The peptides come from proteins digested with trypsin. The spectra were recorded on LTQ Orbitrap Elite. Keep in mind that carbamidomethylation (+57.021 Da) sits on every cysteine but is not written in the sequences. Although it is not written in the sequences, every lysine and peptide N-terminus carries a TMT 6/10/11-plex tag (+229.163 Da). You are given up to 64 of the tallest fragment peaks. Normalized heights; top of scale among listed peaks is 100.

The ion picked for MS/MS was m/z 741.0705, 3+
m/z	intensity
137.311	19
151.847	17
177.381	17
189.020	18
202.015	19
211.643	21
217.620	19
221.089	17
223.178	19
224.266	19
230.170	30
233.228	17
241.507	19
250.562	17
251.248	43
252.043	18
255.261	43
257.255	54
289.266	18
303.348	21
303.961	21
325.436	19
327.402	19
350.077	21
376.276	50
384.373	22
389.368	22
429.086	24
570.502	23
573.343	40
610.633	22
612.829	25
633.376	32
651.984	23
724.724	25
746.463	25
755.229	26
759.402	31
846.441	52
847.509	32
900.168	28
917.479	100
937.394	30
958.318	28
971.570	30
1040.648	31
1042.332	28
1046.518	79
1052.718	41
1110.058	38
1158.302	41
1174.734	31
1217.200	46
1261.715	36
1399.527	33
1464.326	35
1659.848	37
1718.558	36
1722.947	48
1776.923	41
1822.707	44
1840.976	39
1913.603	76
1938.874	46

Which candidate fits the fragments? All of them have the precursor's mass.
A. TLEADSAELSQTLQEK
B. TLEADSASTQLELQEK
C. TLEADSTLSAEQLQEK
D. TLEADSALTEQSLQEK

Result: A, TLEADSAELSQTLQEK. Matches among the b and y ions: 9 for A, 7 for B, 6 for C and 7 for D.

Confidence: 0.99
Assigned peaks:
mz,ion
917.479,b7
1046.518,b8
846.441,b6
376.276,y1
573.343,b3
847.509,y5
633.376,y3
759.402,b5
230.170,cleaved tag
746.463,y4